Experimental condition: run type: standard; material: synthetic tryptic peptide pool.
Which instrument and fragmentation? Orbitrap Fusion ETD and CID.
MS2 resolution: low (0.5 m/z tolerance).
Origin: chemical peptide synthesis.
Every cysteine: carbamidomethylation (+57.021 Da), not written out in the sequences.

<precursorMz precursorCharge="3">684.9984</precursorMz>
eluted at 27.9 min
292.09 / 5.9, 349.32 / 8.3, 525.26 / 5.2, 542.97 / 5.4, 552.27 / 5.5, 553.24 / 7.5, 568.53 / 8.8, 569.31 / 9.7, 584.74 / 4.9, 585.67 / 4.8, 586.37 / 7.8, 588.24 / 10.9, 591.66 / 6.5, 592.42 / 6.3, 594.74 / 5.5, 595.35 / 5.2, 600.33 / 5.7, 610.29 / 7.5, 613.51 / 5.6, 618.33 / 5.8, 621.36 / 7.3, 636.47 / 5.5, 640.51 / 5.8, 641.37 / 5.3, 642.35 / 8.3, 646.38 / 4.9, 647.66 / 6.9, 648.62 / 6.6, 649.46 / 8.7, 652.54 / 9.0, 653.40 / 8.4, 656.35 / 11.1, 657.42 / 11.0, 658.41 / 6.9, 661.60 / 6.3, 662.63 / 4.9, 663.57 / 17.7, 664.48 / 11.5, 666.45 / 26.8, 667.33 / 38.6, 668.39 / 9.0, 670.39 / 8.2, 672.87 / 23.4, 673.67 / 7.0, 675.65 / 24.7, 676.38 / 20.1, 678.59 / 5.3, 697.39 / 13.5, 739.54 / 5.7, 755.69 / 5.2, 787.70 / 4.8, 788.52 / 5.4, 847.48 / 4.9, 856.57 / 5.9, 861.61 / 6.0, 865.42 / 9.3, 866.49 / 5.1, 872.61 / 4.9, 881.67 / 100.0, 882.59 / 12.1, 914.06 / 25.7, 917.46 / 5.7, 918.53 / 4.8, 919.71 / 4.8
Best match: CMPARPGFPSSPAPGSSPPR
Match confidence: 0.90
Modified residues: only the fixed ones
Chemical formula: C88H137N27O26S2
Monoisotopic mass: 2051.9669 Da
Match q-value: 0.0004
Neutral mass: 2051.973 Da
Assigned peaks: 600.33 = y6, 697.39 = y7, 349.32 = y7²⁺, 865.42 = y9, 642.35 = y13²⁺, 881.67 = y18²⁺, 292.09 = b2, 917.46 = b8, 525.26 = y5-H2O, 847.48 = y9-H2O, 588.24 = y18³⁺ or a5, 866.49 = y9+i